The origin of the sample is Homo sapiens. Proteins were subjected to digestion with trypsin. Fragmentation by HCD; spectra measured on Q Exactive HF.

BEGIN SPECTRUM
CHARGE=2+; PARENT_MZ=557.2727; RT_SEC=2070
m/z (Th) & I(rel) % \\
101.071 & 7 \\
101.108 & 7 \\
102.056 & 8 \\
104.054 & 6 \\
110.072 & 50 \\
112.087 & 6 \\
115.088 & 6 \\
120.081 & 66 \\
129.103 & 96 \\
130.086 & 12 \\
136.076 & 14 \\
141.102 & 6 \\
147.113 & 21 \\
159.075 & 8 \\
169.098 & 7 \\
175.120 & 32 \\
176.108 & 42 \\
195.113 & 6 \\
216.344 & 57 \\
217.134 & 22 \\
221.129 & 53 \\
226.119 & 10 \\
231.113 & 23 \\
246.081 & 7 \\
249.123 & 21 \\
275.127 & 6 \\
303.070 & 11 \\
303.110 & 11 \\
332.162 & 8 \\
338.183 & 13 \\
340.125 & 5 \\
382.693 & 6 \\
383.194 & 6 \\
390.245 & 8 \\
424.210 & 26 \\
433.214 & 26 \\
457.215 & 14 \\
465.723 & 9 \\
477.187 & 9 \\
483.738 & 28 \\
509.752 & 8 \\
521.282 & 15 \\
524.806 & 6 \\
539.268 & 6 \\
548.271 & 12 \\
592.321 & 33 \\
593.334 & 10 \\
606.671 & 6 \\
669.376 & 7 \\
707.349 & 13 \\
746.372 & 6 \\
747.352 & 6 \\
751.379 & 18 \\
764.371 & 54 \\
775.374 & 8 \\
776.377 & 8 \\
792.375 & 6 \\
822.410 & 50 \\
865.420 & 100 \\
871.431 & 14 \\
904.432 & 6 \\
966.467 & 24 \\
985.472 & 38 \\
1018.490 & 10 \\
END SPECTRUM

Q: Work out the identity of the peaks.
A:
| m/z | ion |
|---|---|
| 175.12 | y1 +R |
| 390.25 | y3 +SK |
| 521.28 | y4 +M |
| 592.32 | y5 +A |
| 707.35 | y6 +D |
| 764.37 | y7 +G |
| 382.69 | y7^2 |
| 865.42 | y8 +T |
| 433.21 | y8^2 |
| 966.47 | y9 +T |
| 483.74 | y9^2 |
| 249.12 | b2 +FT |
| 747.35 | y7-NH3 |
| 424.21 | y8-H2O^2 |
| 231.11 | b2-H2O |
| 332.16 | b3-H2O |
| 221.13 | a2 |
| 548.27 | p-H2O^2 |
| 159.08 | TG internal |
| 101.11 | immonium K |
| 104.05 | immonium M |
| 112.09 | immonium R-NH3 |
| 120.08 | immonium F |

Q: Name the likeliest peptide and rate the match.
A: FTTGDAMSKR (0.99)

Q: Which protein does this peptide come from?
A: Coactosin-like protein (COTL1, Q14019), residues 64 to 73.

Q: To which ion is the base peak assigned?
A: m/z 865.420 is due to y8, that is, the last 8 residues (TGDAMSKR), charge 1+.

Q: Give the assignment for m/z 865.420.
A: m/z 865.420 is due to y8, that is, the last 8 residues (TGDAMSKR), charge 1+.